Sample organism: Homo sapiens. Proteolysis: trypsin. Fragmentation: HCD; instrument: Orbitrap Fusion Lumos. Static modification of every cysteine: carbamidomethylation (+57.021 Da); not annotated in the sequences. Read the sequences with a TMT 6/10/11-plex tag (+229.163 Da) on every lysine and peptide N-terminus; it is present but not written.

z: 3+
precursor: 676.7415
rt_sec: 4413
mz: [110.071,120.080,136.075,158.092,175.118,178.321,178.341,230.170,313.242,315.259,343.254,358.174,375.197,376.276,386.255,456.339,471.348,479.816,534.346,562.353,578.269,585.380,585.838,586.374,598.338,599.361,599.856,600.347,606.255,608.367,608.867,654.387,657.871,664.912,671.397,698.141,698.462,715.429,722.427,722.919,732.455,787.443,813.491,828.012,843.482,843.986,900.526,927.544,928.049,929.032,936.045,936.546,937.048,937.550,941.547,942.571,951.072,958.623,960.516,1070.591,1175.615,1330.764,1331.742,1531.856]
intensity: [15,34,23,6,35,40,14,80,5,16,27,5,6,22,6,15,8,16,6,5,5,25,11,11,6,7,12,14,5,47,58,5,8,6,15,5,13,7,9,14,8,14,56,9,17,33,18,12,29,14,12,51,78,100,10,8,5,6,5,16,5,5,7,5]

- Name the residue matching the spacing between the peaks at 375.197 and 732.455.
  Difference 357.258, in line with lysine (K) with a TMT 6/10/11-plex tag (residue mass 357.258).

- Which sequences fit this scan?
  ILELDQELIKAER (0.99)

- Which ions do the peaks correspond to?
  {"cleaved tag": 230.17, "y8++ isotope": 608.87, "b5": 813.49, "y8++": 608.37, "y1": 175.12, "y12++ isotope": 843.99, "b1": 343.25, "b3": 585.38, "y12++": 843.48, "y6++": 479.82, "b7": 1070.59, "a1": 315.26, "b2": 456.34, "b4": 698.46, "b12++": 927.54, "y8-NH3++": 599.86, "b6": 941.55, "y10++": 722.43, "y4": 732.46, "y8-H2O++": 599.36, "y4-NH3": 715.43, "y6": 958.62, "y1-NH3": 158.09, "y3": 375.20, "y3-NH3": 358.17, "y9": 1330.76}

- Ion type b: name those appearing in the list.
  b1, b2, b3, b4, b5, b6, b7 and b12.

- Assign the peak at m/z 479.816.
  Identity of m/z 479.816: y6++ - the last 6 residues (LIKAER), charge 2+.